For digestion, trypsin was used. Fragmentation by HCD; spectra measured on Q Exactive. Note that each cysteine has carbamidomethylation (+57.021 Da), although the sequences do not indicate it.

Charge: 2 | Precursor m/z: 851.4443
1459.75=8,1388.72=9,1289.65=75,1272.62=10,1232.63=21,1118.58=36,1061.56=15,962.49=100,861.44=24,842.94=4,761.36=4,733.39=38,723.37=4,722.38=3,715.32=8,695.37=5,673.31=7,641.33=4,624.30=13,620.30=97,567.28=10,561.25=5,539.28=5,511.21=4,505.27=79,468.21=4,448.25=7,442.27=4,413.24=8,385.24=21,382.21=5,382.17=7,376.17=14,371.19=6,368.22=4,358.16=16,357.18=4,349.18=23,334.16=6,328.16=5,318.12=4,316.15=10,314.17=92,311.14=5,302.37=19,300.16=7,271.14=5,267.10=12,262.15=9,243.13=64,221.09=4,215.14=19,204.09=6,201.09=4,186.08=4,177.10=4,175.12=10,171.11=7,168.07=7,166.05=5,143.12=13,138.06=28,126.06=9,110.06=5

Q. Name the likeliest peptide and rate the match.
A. {"LEAVGNGVTQIN[Deamidated]GVSSR": "99%"}

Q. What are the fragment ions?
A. 143.12: int. AV-CO, 171.11: int. AV, 175.12: y1, 201.09: int. EA, 215.14: a2, 243.13: b2, 262.15: y2, 271.14: int. VGN, 300.16: int. EAV, 314.17: b3, 328.16: int. VGNG, 349.18: y3, 357.18: int. QIN[Deamidated], 385.24: a4, 413.24: b4, 442.27: int. VTQI, 448.25: y4, 505.27: y5, 567.28: b6-NH3, 620.30: y6, 624.30: b7-NH3, 641.33: b7, 722.38: b8-H2O, 723.37: b8-NH3, 733.39: y7, 842.94: p-NH3²⁺, 861.44: y8, 962.49: y9, 1061.56: y10, 1118.58: y11, 1232.63: y12, 1272.62: y13-NH3, 1289.65: y13, 1388.72: y14, 1459.75: y15